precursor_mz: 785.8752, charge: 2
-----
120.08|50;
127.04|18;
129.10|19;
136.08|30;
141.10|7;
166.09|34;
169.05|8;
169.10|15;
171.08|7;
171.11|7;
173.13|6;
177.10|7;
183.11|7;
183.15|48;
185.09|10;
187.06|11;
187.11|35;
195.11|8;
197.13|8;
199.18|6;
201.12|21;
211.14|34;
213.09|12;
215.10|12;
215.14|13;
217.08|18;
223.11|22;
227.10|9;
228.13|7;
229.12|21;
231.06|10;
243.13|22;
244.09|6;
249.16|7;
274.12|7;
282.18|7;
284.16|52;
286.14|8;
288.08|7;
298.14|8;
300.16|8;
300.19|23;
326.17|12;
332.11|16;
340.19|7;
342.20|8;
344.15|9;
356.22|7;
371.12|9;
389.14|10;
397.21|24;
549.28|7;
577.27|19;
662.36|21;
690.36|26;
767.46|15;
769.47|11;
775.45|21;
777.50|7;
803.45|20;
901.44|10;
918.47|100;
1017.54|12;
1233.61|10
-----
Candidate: REYQLLDVTDDGF - 0.99
Formula: C69H103N17O25
Calculated monoisotopic mass: 1569.7311 Da
Share of listed intensity explained: 39%
Cleavages seen: 8 of 12
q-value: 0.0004
Observed mass: 1569.736 Da
Cleavage: one end was not made by the enzyme
Peak identities: 120.08: immonium F, 136.08: immonium Y, 166.09: y1, 223.11: y2, 288.08: internal DDG, 332.11: internal TDD, 342.20: internal LLD, 549.28: a4, 577.27: b4, 662.36: a5, 690.36: b5, 775.45: a6, 803.45: b6, 901.44: b7-NH3, 918.47: b7, 1017.54: b8, 1233.61: b10

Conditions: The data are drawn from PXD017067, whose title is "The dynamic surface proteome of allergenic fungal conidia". Conditions of this sample: organism: Alternaria alternata; material: resting conidia. Enzyme: trypsin. Mass spectrometer: Q Exactive.